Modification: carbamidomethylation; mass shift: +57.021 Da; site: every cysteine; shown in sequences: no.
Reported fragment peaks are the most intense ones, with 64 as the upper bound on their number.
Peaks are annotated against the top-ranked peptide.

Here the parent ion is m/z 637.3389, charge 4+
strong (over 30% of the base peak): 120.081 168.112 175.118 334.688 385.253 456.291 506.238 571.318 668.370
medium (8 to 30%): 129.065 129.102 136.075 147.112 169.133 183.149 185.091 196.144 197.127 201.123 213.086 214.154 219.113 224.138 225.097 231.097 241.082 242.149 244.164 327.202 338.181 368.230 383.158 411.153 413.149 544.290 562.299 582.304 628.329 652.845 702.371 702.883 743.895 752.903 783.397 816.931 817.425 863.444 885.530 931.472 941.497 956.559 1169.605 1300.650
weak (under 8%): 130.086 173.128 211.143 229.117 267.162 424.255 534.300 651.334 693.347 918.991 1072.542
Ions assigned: y1 +R (175.118), y3 +PI (385.253), y4 +A (456.291), y5 +D (571.318), y6 +P (668.370), y6 2+ (334.688), y7 +D (783.397), y17 2+ (918.991), b2 +QL (242.149), y3-NH3 (368.230), b2-H2O (224.138), b4-H2O (424.255), b5-NH3 (562.299), b12-NH3 2+ (652.845), b14-NH3 2+ (752.903), b15-H2O 2+ (816.931), b15-NH3 2+ (817.425), b17-NH3 2+ (931.472), b20-H2O 2+ (1072.542), a2 (214.154), internal LS-CO (173.128), internal PL-CO (183.149), internal DP-CO (185.091), internal LS (201.123), internal PL (211.143), internal DP (213.086), internal SH (225.097), internal LD (229.117), internal TE (231.097), internal LSH (338.181)
Top hit: QLLSHMGSTRPLVTELDPDAPIR [fairly confident, 90%]
Mods: none; Mass error: -2.3 ppm; Matched intensity: 55%; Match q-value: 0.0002; Measured neutral mass: 2545.326 Da; Order taken from the database: Q1-L2, L3-M6, G7-L16, P21-I22

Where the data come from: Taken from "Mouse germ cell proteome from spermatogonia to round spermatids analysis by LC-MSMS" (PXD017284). The sample analysed here came from Mus musculus. The sample: material: male germ cells; fraction: fraction 3. For digestion, trypsin was used. Mass spectrometer: Q Exactive HF. Fragmentation method: HCD.